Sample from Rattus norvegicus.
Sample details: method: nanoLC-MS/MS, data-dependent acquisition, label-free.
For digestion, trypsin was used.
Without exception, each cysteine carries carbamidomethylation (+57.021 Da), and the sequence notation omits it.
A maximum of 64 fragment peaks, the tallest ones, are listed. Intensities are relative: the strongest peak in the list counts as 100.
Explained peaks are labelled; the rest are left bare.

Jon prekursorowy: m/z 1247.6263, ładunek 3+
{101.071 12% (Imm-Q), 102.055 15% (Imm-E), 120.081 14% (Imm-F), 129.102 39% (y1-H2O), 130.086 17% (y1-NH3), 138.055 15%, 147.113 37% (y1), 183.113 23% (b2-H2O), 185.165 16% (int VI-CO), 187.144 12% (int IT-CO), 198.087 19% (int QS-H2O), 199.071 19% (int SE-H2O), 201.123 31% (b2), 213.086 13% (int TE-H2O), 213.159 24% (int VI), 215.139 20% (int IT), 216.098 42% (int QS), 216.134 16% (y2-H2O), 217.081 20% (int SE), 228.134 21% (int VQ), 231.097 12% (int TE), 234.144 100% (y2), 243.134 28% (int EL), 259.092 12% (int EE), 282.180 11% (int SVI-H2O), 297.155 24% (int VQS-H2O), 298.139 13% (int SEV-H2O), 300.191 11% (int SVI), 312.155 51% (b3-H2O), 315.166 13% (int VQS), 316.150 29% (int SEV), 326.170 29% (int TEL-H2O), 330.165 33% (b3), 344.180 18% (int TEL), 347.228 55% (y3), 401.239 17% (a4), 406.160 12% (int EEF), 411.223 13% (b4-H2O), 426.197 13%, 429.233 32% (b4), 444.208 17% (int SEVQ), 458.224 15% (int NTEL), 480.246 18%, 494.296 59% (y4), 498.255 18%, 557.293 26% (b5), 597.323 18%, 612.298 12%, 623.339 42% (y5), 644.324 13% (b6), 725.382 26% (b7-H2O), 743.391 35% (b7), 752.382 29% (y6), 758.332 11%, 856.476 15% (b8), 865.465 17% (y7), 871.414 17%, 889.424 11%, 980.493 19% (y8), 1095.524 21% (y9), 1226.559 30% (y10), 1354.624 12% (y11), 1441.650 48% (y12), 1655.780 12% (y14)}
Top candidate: LSEVQSVITATSANTELVLETLSQMDDLEEFLSK (confidence 99%)
PTMs: none; Monoisotopic mass: 3739.8601 Da; Mass error: -0.8 ppm; Residues the ladder does not order: L1-S2, T9-E20, T21-L22